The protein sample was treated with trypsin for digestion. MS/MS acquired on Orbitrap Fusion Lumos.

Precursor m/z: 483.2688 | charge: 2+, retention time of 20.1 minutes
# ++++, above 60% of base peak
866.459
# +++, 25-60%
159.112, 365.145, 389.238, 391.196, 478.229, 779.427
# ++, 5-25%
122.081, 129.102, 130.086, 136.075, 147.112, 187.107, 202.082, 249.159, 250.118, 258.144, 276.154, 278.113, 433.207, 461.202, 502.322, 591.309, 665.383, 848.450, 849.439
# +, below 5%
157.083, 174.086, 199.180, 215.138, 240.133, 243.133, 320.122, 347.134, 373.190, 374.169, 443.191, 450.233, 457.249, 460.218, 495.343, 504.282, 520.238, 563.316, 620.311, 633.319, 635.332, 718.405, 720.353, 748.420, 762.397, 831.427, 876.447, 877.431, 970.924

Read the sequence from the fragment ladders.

Given a precursor m/z of 483.2688 and a charge of 2+, the neutral mass equals 964.523 Da.

Stepping through the y ions from the C-terminus, beginning from water plus a proton (19.018):
y1 147.112: +128.094 = K
y2 276.154: +129.042 = E
y3 389.238: +113.084 = L/I
y4 502.322: +113.084 = L/I
y5 665.383: +163.061 = Y
y6 779.427: +114.044 = N
y7 866.459: +87.032 = S
How far from the last y ion to MH+? 99.07 = V

Peptide matched to the spectrum: VSNYIIEK, computed mass 964.523 Da. The masses do not tell L from I, so that choice is not read from the ladders.

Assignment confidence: firm, 99%
Assignments: 129.102: y(1)-H2O+; 130.086: y(1)-NH3+; 136.075: Imm-Y; 147.112: y(1)+; 159.112: a(2)+; 174.086: internal SN-CO; 187.107: b(2)+; 202.082: internal SN; 215.138: internal IE-CO; 243.133: internal IE; 250.118: internal NY-CO; 258.144: y(2)-H2O+; 276.154: y(2)+; 278.113: internal NY; 347.134: internal SNY-H2O; 365.145: internal SNY; 389.238: y(3)+; 391.196: internal NYI; 478.229: internal SNYI; 502.322: y(4)+; 504.282: internal NYII; 665.383: y(5)+; 762.397: y(6)-NH3+; 779.427: y(6)+; 848.450: y(7)-H2O+; 849.439: y(7)-NH3+; 866.459: y(7)+